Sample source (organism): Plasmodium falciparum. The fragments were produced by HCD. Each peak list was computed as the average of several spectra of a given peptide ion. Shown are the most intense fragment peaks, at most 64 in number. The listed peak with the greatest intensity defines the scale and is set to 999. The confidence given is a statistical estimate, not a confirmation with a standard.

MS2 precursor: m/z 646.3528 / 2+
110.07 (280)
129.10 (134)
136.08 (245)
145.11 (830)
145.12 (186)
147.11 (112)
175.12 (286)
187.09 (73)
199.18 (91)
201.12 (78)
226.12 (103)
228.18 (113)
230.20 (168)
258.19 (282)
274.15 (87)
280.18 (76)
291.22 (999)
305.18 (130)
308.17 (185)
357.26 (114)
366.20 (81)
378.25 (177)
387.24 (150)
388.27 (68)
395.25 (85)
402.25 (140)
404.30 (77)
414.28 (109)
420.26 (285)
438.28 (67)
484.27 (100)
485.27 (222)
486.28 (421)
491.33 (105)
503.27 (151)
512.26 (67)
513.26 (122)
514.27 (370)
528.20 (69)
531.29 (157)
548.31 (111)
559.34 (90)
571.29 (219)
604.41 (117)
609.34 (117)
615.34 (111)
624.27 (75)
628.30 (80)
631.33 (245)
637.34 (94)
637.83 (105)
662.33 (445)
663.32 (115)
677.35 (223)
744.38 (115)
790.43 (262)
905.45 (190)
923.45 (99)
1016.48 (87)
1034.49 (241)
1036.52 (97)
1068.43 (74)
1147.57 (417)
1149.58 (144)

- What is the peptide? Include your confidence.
  1. [iTRAQ4plex]-LEDLEQEK[iTRAQ4plex] | firm, 99%

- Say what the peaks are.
  - 291.22: y(1)
- 420.26: y(2)
- 548.31: y(3)
- 677.35: y(4)
- 790.43: y(5)
- 905.45: y(6)
- 1034.49: y(7)
- 258.19: b(1)
- 387.24: b(2)
- 615.34: b(4)
- 744.38: b(5)
- 402.25: y(2)-H2O
- 531.29: y(3)-NH3
- 1016.48: y(7)-H2O
- 484.27: b(3)-H2O
- 230.20: a(1)
- 637.34: parent-H2O^2
- 637.83: parent-NH3^2
- 145.11: tag ion

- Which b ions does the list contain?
  b1, b2, b4 and b5.